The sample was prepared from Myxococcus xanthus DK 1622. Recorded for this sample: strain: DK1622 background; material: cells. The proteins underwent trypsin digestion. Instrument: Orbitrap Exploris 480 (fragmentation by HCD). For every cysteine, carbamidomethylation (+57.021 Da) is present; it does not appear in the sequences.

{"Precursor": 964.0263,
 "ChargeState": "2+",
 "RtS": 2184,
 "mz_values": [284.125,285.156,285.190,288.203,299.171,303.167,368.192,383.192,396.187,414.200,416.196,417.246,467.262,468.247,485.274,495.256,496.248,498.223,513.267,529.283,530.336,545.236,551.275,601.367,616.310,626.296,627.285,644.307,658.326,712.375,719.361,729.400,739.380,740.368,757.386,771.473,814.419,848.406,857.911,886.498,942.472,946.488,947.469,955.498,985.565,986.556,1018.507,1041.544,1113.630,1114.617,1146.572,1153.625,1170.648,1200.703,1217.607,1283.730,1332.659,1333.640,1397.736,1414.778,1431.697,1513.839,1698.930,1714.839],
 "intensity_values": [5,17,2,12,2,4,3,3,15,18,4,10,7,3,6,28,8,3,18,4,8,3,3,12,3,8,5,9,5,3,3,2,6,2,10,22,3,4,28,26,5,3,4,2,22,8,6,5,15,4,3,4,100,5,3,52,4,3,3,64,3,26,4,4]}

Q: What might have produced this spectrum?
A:
1. EVGQVMLGQVDGLALEIR	0.90

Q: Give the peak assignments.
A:
288.203	y2
417.246	y3
530.336	y4
601.367	y5
771.473	y7
886.498	y8
985.565	y9
1113.630	y10
1170.648	y11
1283.730	y12
1414.778	y13
1513.839	y14
1698.930	y16
414.200	b4
513.267	b5
644.307	b6
757.386	b7
814.419	b8
942.472	b9
1041.544	b10
1153.625	y11-NH3
396.187	b4-H2O
495.256	b5-H2O
496.248	b5-NH3
626.296	b6-H2O
627.285	b6-NH3
739.380	b7-H2O
740.368	b7-NH3
485.274	a5
616.310	a6
729.400	a7
955.498	parent-NH3^2+
285.156	int(VGQ)
299.171	int(LGQ)
416.196	int(GQVM)

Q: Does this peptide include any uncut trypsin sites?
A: No missed cleavages.

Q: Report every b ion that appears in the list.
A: b4, b5, b6, b7, b8, b9 and b10.

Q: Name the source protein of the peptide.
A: Uncharacterized protein (MXAN_0816, Q1DE44), residues 366 to 383.